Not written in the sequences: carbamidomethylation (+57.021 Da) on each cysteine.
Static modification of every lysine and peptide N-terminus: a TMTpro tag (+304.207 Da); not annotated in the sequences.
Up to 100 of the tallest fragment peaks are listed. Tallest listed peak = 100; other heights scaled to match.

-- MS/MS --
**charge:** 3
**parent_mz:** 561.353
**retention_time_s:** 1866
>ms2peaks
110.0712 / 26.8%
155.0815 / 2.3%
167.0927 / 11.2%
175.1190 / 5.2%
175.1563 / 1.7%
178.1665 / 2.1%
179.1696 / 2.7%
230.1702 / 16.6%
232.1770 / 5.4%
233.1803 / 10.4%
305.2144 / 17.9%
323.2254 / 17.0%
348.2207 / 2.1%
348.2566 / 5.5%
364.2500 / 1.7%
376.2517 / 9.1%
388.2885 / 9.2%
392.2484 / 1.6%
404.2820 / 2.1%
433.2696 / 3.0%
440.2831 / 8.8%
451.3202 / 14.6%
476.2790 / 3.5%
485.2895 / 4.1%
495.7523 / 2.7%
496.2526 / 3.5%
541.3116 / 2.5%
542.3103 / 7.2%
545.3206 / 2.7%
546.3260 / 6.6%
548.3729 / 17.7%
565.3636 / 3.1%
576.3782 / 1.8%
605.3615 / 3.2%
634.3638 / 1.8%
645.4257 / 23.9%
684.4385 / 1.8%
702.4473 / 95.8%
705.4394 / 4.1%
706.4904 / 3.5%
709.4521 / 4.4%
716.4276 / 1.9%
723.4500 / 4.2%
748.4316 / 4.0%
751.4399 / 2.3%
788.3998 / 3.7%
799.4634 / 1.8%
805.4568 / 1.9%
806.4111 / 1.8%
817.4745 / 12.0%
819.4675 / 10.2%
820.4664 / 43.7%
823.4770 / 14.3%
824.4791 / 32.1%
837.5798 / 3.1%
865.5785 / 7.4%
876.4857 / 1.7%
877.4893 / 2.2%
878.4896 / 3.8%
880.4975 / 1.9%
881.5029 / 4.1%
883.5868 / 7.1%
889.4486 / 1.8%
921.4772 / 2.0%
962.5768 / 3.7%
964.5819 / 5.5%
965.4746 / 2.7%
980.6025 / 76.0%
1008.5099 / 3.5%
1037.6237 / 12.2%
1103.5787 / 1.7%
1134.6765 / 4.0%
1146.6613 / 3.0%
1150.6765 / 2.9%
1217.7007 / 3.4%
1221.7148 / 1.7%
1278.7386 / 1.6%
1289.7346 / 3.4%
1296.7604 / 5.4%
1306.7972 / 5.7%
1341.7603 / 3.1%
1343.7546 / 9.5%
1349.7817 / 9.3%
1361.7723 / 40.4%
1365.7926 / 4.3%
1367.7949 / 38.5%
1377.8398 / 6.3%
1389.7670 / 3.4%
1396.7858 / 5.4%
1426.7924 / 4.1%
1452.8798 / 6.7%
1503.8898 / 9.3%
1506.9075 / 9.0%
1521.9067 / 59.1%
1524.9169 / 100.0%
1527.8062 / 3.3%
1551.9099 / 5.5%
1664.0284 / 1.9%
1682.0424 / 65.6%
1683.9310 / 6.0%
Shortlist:
- AGKDGPPK, very strong, 99%
PTMs: only the fixed ones; Monoisotopic mass: 1681.0344 Da; Bond coverage: 7 of 7; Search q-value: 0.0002; Protein: (E3-independent) E2 ubiquitin-conjugating enzyme (Ube2o, A0A8I6A0W6); Location: 802-809; Organism: Rattus norvegicus; Neutral mass: 1681.037 Da; Residues whose order the peaks leave open: none
Annotation:
702.4473: y4
980.6025: b4
1682.0424: p
645.4257: y3
305.2144: tag ion
548.3729: y2
451.3202: y1
1037.6237: b5
817.4745: y5
376.2517: b1
865.5785: b3
1306.7972: y7
348.2566: a1
1134.6765: b6
605.3615: int GKD
837.5798: a3
433.2696: b2
799.4634: y5-H2O
684.4385: y4-H2O

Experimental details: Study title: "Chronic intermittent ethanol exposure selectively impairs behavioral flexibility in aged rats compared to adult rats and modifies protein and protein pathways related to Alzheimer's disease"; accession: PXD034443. Biological source: Rattus norvegicus. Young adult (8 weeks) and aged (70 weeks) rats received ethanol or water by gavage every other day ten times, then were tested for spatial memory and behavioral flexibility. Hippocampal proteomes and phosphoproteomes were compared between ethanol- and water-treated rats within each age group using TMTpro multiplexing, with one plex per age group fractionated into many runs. The sample: material: hippocampus; time: aged (70 weeks old at start); tmt mix: ethanol gavage and water gavage rats; fraction: 10. Digestion protease: trypsin. The mass spectrometer was Q Exactive HF.